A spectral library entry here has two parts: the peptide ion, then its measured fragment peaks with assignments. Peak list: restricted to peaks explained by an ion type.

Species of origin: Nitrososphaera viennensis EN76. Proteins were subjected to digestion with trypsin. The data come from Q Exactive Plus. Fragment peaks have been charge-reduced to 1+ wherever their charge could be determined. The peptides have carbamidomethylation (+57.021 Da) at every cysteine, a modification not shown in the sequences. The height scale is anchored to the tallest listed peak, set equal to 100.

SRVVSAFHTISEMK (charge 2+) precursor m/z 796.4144
129.102 (9) (y1-H2O) / 130.087 (3) (y1-NH3) /
147.113 (9) (y1) / 227.113 (2) (b2-NH3) /
278.153 (14) (y2) / 389.184 (1) (y3-H2O) /
407.198 (1) (y3) / 484.257 (2) (b9-H2O++) /
494.229 (12) (y4) / 584.315 (4) (b11-H2O++) /
593.322 (2) (b11++) / 607.312 (3) (y5) /
708.357 (6) (y6) / 723.367 (5) (b13++) /
747.416 (7) (b7) / 787.414 (3) (p-H2O++) /
884.471 (2) (b8) / 985.522 (9) (b9) /
1098.608 (5) (b10) / 1296.665 (9) (b12-H2O) /
1314.681 (15) (b12) / 1591.833 (100) (p)
Posterior probability: 99%